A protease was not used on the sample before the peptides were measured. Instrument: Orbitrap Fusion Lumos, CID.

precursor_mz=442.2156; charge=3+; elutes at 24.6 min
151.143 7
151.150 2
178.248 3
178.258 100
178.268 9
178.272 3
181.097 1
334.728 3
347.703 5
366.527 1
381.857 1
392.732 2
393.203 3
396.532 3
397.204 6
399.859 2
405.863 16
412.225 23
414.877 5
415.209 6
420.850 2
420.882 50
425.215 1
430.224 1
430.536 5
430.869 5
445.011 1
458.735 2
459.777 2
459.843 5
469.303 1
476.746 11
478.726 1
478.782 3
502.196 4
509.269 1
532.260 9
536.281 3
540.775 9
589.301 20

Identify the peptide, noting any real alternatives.
- M(+15.99)PQEERLSRY (confidence 0.99)

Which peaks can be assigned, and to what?
b2-64	181.097
y5^2	347.703
y9^3	393.203
y6^2	412.225
p-64^3	420.882
y3	425.215
y7^2	476.746
b4	502.196
y8-17^2	532.260
y8^2	540.775
y9^2	589.301